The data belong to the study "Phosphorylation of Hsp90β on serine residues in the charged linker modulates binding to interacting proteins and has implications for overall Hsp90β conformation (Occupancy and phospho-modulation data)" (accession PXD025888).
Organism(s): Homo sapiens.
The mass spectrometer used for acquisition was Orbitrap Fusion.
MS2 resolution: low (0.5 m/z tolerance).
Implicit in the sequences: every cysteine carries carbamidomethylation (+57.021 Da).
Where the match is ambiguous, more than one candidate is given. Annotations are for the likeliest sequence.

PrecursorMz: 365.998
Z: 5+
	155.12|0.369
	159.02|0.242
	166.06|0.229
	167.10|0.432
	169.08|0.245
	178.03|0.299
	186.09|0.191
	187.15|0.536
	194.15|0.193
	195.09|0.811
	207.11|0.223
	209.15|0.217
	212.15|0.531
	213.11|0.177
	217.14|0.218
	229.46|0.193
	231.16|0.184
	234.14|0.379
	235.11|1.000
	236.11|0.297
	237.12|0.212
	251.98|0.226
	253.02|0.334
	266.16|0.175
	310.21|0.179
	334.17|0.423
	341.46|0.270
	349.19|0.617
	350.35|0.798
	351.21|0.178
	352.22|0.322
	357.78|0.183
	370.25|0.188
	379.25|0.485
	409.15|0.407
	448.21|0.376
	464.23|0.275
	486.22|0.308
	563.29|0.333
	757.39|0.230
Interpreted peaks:
155.12,y1 +K[Label:13C(6)15N(2)]
212.15,y2 +G
464.23,y4 +DH
563.29,y5 +V
757.39,y7 +GH
379.25,y7++
350.35,b6++
194.15,y2-H2O
234.14,b2-H2O
235.11,b2-NH3
349.19,y3 or b3
486.22,b4 or y9++
Candidate: DK[Label:13C(6)15N(2)]PHVNVGTIGHVDHGK[Label:13C(6)15N(2)]
Confidence: secure, 99%
Modifications: a heavy SILAC label on K2 and a heavy SILAC label on K17; Theoretical neutral mass: 1824.9566 Da; Explained intensity: 41%; Backbone bonds with an ion: 6 of 16; From protein: Elongation factor Tu, mitochondrial (TUFM, P49411); Residues: 57-73; Organism: Homo sapiens